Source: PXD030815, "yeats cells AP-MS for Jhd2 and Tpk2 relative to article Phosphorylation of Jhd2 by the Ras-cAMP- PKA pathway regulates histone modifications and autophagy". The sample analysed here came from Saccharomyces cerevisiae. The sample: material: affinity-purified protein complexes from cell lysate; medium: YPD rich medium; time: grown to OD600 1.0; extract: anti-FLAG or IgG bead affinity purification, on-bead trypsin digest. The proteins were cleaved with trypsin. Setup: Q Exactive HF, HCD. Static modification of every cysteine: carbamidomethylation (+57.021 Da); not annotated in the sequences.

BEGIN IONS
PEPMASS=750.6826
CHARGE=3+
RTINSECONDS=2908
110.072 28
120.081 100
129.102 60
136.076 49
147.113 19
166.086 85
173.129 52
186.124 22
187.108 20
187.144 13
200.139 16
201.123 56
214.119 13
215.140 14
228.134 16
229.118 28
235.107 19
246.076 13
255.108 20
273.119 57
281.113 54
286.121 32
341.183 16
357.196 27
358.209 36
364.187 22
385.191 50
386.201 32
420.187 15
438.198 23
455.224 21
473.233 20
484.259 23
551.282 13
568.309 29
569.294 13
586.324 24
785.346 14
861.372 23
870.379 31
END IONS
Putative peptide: TVYVEHDIDGTHSDTSVLDF (moderate)
Assignments: 110.072 is immonium H; 120.081 is immonium F; 136.076 is immonium Y; 166.086 is y(1); 173.129 is a(2); 187.108 is int(SV); 201.123 is b(2); 229.118 is int(VE); 281.113 is y(2); 364.187 is b(3); 785.346 is b(14) 2+; 870.379 is b(16)-H2O 2+